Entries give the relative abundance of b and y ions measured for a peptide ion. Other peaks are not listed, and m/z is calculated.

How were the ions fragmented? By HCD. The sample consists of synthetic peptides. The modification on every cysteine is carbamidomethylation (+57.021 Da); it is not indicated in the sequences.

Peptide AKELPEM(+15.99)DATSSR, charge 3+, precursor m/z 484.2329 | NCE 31
mass=175.119, relInt=6.00, ann=y1;
mass=200.139, relInt=17.00, ann=b2;
mass=225.619, relInt=3.00, ann=y4++;
mass=262.151, relInt=7.00, ann=y2;
mass=270.163, relInt=3.00, ann=b5++;
mass=329.182, relInt=14.00, ann=b3;
mass=334.684, relInt=3.00, ann=b6++;
mass=349.183, relInt=30.00, ann=y3;
mass=392.169, relInt=5.00, ann=y7++;
mass=408.202, relInt=3.00, ann=b7++;
mass=442.266, relInt=39.99, ann=b4;
mass=450.231, relInt=100.00, ann=y4;
mass=505.216, relInt=39.99, ann=y9++;
mass=521.268, relInt=41.99, ann=y5;
mass=539.319, relInt=5.00, ann=b5;
mass=561.758, relInt=2.00, ann=y10++;
mass=636.295, relInt=64.01, ann=y6;
mass=668.361, relInt=20.00, ann=b6;
mass=690.327, relInt=1.00, ann=y12++;
mass=783.330, relInt=17.00, ann=y7;
mass=912.373, relInt=10.00, ann=y8;
mass=930.424, relInt=10.00, ann=b8;
mass=1009.425, relInt=2.00, ann=y9

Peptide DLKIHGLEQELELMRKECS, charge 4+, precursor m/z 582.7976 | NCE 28
mass=106.050, relInt=4.00, ann=y1;
mass=229.118, relInt=3.00, ann=b2;
mass=304.182, relInt=1.00, ann=b5++;
mass=332.692, relInt=1.00, ann=b6++;
mass=389.235, relInt=1.00, ann=b7++;
mass=453.756, relInt=2.00, ann=b8++;
mass=462.225, relInt=1.00, ann=y7++;
mass=517.785, relInt=1.00, ann=b9++;
mass=583.289, relInt=100.00, ann=y9++;
mass=607.356, relInt=1.00, ann=b5;
mass=620.298, relInt=1.00, ann=y15+++;
mass=647.810, relInt=2.00, ann=y10++;
mass=657.992, relInt=2.00, ann=y16+++;
mass=700.691, relInt=8.00, ann=y17+++;
mass=711.839, relInt=4.00, ann=y11++;
mass=759.912, relInt=2.00, ann=b13++;
mass=776.361, relInt=5.00, ann=y12++;
mass=861.413, relInt=2.00, ann=y14++

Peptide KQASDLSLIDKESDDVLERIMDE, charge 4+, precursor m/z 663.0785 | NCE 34
mass=148.060, relInt=87.01, ann=y1;
mass=257.161, relInt=8.00, ann=b2;
mass=263.087, relInt=100.00, ann=y2;
mass=328.198, relInt=7.00, ann=b3;
mass=365.690, relInt=5.00, ann=b7++;
mass=394.128, relInt=11.00, ann=y3;
mass=415.230, relInt=5.00, ann=b4;
mass=422.232, relInt=2.00, ann=b8++;
mass=453.223, relInt=15.00, ann=y7++;
mass=478.774, relInt=1.00, ann=b9++;
mass=507.212, relInt=2.00, ann=y4;
mass=530.257, relInt=25.00, ann=b5;
mass=643.341, relInt=28.00, ann=b6;
mass=663.313, relInt=64.99, ann=y5;
mass=664.856, relInt=14.00, ann=b12++;
mass=707.352, relInt=3.00, ann=y18+++;
mass=708.372, relInt=8.00, ann=b13++;
mass=715.034, relInt=31.01, ann=b19+++;
mass=730.373, relInt=27.00, ann=b7;
mass=752.729, relInt=21.00, ann=b20+++;
mass=765.886, relInt=16.00, ann=b14++;
mass=789.869, relInt=4.00, ann=y13++;
mass=792.356, relInt=87.01, ann=y6;
mass=796.409, relInt=8.00, ann=b21+++;
mass=823.399, relInt=100.00, ann=b15++;
mass=834.751, relInt=14.00, ann=b22+++;
mass=843.457, relInt=28.00, ann=b8;
mass=847.383, relInt=7.00, ann=y14++;
mass=872.934, relInt=23.00, ann=b16++;
mass=903.925, relInt=6.00, ann=y15++;
mass=905.440, relInt=70.02, ann=y7;
mass=929.476, relInt=3.00, ann=b17++;
mass=956.541, relInt=16.00, ann=b9;
mass=960.467, relInt=2.00, ann=y16++;
mass=1004.508, relInt=5.00, ann=y8;
mass=1071.568, relInt=10.00, ann=b10;
mass=1128.589, relInt=2.00, ann=b20++

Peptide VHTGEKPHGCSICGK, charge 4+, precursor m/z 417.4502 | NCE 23
mass=147.113, relInt=4.00, ann=y1;
mass=182.586, relInt=4.00, ann=y3++;
mass=204.134, relInt=8.00, ann=y2;
mass=237.135, relInt=18.99, ann=b2;
mass=296.156, relInt=3.00, ann=b8+++;
mass=315.163, relInt=4.00, ann=b9+++;
mass=338.182, relInt=5.00, ann=b3;
mass=362.659, relInt=2.00, ann=y6++;
mass=364.165, relInt=85.01, ann=y3;
mass=368.507, relInt=7.00, ann=b10+++;
mass=381.851, relInt=2.00, ann=y10+++;
mass=391.170, relInt=4.00, ann=y7++;
mass=395.204, relInt=3.00, ann=b4;
mass=397.517, relInt=11.00, ann=b11+++;
mass=435.212, relInt=3.00, ann=b12+++;
mass=443.730, relInt=7.00, ann=b8++;
mass=443.873, relInt=3.00, ann=y12+++;
mass=459.700, relInt=2.00, ann=y8++;
mass=472.241, relInt=1.00, ann=b9++;
mass=477.249, relInt=12.00, ann=y4;
mass=477.555, relInt=34.01, ann=y13+++;
mass=508.226, relInt=23.00, ann=y9++;
mass=523.242, relInt=100.00, ann=y14+++;
mass=524.246, relInt=17.00, ann=b5;
mass=552.256, relInt=7.00, ann=b10++;
mass=564.281, relInt=17.00, ann=y5;
mass=572.273, relInt=3.00, ann=y10++;
mass=595.772, relInt=49.00, ann=b11++;
mass=652.314, relInt=9.00, ann=b12++;
mass=665.306, relInt=4.00, ann=y12++;
mass=715.829, relInt=3.00, ann=y13++;
mass=724.312, relInt=2.00, ann=y6;
mass=781.333, relInt=3.00, ann=y7

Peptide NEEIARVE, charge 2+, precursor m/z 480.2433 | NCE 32
mass=148.060, relInt=6.00, ann=y1;
mass=244.093, relInt=32.01, ann=b2;
mass=247.129, relInt=7.00, ann=y2;
mass=373.135, relInt=20.00, ann=b3;
mass=403.230, relInt=18.01, ann=y3;
mass=406.717, relInt=4.00, ann=b7++;
mass=474.267, relInt=81.01, ann=y4;
mass=587.351, relInt=81.01, ann=y5;
mass=716.394, relInt=100.00, ann=y6;
mass=812.426, relInt=4.00, ann=b7;
mass=845.436, relInt=9.00, ann=y7

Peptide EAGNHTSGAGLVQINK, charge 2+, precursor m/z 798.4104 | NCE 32
mass=147.113, relInt=29.83, ann=y1;
mass=261.156, relInt=100.00, ann=y2;
mass=374.240, relInt=47.36, ann=y3;
mass=441.689, relInt=10.53, ann=b10++;
mass=498.231, relInt=15.78, ann=b11++;
mass=502.298, relInt=36.84, ann=y4;
mass=509.210, relInt=29.83, ann=b5;
mass=547.765, relInt=14.04, ann=b12++;
mass=601.367, relInt=15.78, ann=y5;
mass=610.258, relInt=26.32, ann=b6;
mass=612.838, relInt=21.06, ann=y12++;
mass=697.290, relInt=8.77, ann=b7;
mass=698.371, relInt=10.53, ann=y14++;
mass=733.889, relInt=14.04, ann=y15++;
mass=771.472, relInt=12.28, ann=y7;
mass=825.349, relInt=22.80, ann=b9;
mass=882.370, relInt=29.83, ann=b10;
mass=899.531, relInt=22.80, ann=y9;
mass=986.563, relInt=47.36, ann=y10;
mass=995.454, relInt=64.89, ann=b11;
mass=1087.611, relInt=50.88, ann=y11;
mass=1094.522, relInt=59.67, ann=b12;
mass=1222.581, relInt=50.88, ann=b13;
mass=1224.670, relInt=19.30, ann=y12;
mass=1335.665, relInt=21.06, ann=b14

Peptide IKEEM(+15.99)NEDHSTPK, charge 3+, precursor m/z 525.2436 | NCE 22
mass=147.113, relInt=3.00, ann=y1;
mass=242.186, relInt=18.99, ann=b2;
mass=244.166, relInt=6.00, ann=y2;
mass=285.156, relInt=10.00, ann=y5++;
mass=342.669, relInt=7.00, ann=y6++;
mass=345.213, relInt=1.00, ann=y3;
mass=371.229, relInt=3.00, ann=b3;
mass=432.245, relInt=3.00, ann=y4;
mass=445.700, relInt=3.00, ann=b7++;
mass=500.271, relInt=2.00, ann=b4;
mass=503.213, relInt=3.00, ann=b8++;
mass=537.730, relInt=7.00, ann=y9++;
mass=569.304, relInt=4.00, ann=y5;
mass=571.743, relInt=6.00, ann=b9++;
mass=602.251, relInt=10.00, ann=y10++;
mass=615.259, relInt=2.00, ann=b10++;
mass=665.783, relInt=8.00, ann=b11++;
mass=666.772, relInt=100.00, ann=y11++;
mass=684.331, relInt=4.00, ann=y6;
mass=714.309, relInt=2.00, ann=b12++;
mass=730.820, relInt=20.00, ann=y12++;
mass=1005.419, relInt=4.00, ann=b8

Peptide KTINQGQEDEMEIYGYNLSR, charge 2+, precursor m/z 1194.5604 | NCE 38
mass=175.119, relInt=32.01, ann=y1;
mass=230.150, relInt=15.00, ann=b2;
mass=262.151, relInt=18.99, ann=y2;
mass=343.234, relInt=18.01, ann=b3;
mass=375.235, relInt=16.00, ann=y3;
mass=457.277, relInt=6.00, ann=b4;
mass=489.278, relInt=33.01, ann=y4;
mass=652.341, relInt=21.00, ann=y5;
mass=709.363, relInt=81.01, ann=y6;
mass=872.426, relInt=100.00, ann=y7;
mass=985.510, relInt=71.00, ann=y8;
mass=1114.553, relInt=42.99, ann=y9;
mass=1245.593, relInt=42.99, ann=y10;
mass=1374.636, relInt=48.00, ann=y11;
mass=1489.663, relInt=29.00, ann=y12;
mass=1618.705, relInt=17.00, ann=y13;
mass=1803.785, relInt=7.00, ann=y15

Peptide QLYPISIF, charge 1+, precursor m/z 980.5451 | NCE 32
mass=166.086, relInt=6.00, ann=y1;
mass=242.150, relInt=83.98, ann=b2;
mass=279.170, relInt=8.00, ann=y2;
mass=366.202, relInt=13.00, ann=y3;
mass=405.213, relInt=100.00, ann=b3;
mass=479.286, relInt=4.00, ann=y4;
mass=502.266, relInt=16.00, ann=b4;
mass=576.339, relInt=77.00, ann=y5;
mass=615.350, relInt=5.00, ann=b5;
mass=702.382, relInt=4.00, ann=b6;
mass=739.403, relInt=20.00, ann=y6;
mass=815.466, relInt=2.00, ann=b7

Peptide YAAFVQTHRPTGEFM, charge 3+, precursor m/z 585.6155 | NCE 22
mass=150.058, relInt=20.00, ann=y1;
mass=235.108, relInt=32.01, ann=b2;
mass=297.127, relInt=8.00, ann=y2;
mass=306.145, relInt=6.00, ann=b3;
mass=453.213, relInt=1.00, ann=b4;
mass=602.282, relInt=2.00, ann=y10++;
mass=651.817, relInt=8.00, ann=y11++;
mass=665.339, relInt=1.00, ann=b12++;
mass=681.291, relInt=1.00, ann=y6;
mass=725.351, relInt=18.01, ann=y12++;
mass=729.860, relInt=33.01, ann=b13++;
mass=760.869, relInt=100.00, ann=y13++;
mass=796.388, relInt=30.00, ann=y14++;
mass=803.394, relInt=46.00, ann=b14++

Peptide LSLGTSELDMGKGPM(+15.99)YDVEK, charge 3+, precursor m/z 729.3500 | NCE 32
mass=147.113, relInt=30.00, ann=y1;
mass=201.123, relInt=79.00, ann=b2;
mass=276.155, relInt=25.00, ann=y2;
mass=371.229, relInt=4.00, ann=b4;
mass=375.224, relInt=31.01, ann=y3;
mass=477.715, relInt=4.00, ann=y8++;
mass=490.251, relInt=15.00, ann=y4;
mass=541.763, relInt=4.00, ann=y9++;
mass=570.274, relInt=10.00, ann=y10++;
mass=635.794, relInt=24.00, ann=y11++;
mass=653.314, relInt=11.00, ann=y5;
mass=693.307, relInt=24.00, ann=y12++;
mass=749.849, relInt=26.00, ann=y13++;
mass=814.371, relInt=18.01, ann=y14++;
mass=848.900, relInt=5.00, ann=b16++;
mass=857.887, relInt=42.99, ann=y15++;
mass=897.402, relInt=24.00, ann=y7;
mass=908.411, relInt=26.00, ann=y16++;
mass=936.921, relInt=100.00, ann=y17++;
mass=954.424, relInt=54.00, ann=y8;
mass=993.463, relInt=34.01, ann=y18++;
mass=1036.979, relInt=31.01, ann=y19++;
mass=1082.519, relInt=9.00, ann=y9;
mass=1139.540, relInt=25.00, ann=y10;
mass=1270.581, relInt=17.00, ann=y11;
mass=1385.608, relInt=14.00, ann=y12;
mass=1498.692, relInt=7.00, ann=y13

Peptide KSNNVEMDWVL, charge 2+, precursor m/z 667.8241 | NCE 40
mass=132.102, relInt=33.01, ann=y1;
mass=216.134, relInt=4.00, ann=b2;
mass=231.170, relInt=39.99, ann=y2;
mass=272.148, relInt=2.00, ann=b5++;
mass=330.177, relInt=10.00, ann=b3;
mass=336.669, relInt=2.00, ann=b6++;
mass=444.220, relInt=21.00, ann=b4;
mass=543.289, relInt=39.99, ann=b5;
mass=552.743, relInt=2.00, ann=b9++;
mass=672.331, relInt=38.99, ann=b6;
mass=803.372, relInt=18.01, ann=b7;
mass=918.399, relInt=100.00, ann=b8;
mass=1104.478, relInt=12.00, ann=b9